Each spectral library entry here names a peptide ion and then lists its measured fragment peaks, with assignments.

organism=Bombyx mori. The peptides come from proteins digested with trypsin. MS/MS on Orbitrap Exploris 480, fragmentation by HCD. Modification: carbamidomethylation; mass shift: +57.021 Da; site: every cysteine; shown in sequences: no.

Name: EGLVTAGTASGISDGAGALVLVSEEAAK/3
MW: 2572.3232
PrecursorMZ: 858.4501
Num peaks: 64
185.165 23 internal-LV-CO
187.072 19 b2
213.160 19 internal-LV
218.151 19 y2
233.165 26
235.119 14
242.150 9 internal-GAL
260.088 13 internal-SDG
261.160 29
289.188 23 y3
300.156 43 b3
305.150 8
332.198 12
346.126 8 internal-SEE
353.221 12
371.234 13
388.146 10
399.224 22 b4
417.161 10 internal-SEEA
418.230 17 y4
454.231 9
464.251 9
482.264 14 b5-H2O
489.197 11
500.276 11 b5
547.274 23 y5
553.295 12 b6-H2O
571.314 13 b6
629.315 9
630.836 8
634.306 69 y6
658.823 8
659.326 11
679.363 19
711.367 12 b8-H2O
716.322 9
722.851 10
729.381 12 b8
733.375 81 y7
758.375 9
782.405 13 b9-H2O
800.416 10 b9
817.372 9
846.459 100 y8
882.399 14
909.512 13
926.460 10 b11-H2O
927.450 8
944.469 13 b11
945.531 79 y9
983.444 18
1039.543 9 b12-H2O
1046.479 8
1057.556 16 b12
1058.606 44 y10
1096.526 16
1123.608 11
1129.649 10 y11
1186.671 33 y12
1209.606 8
1271.632 8
1357.719 10
1515.736 9 b18
1516.760 16
Probability correct: 98%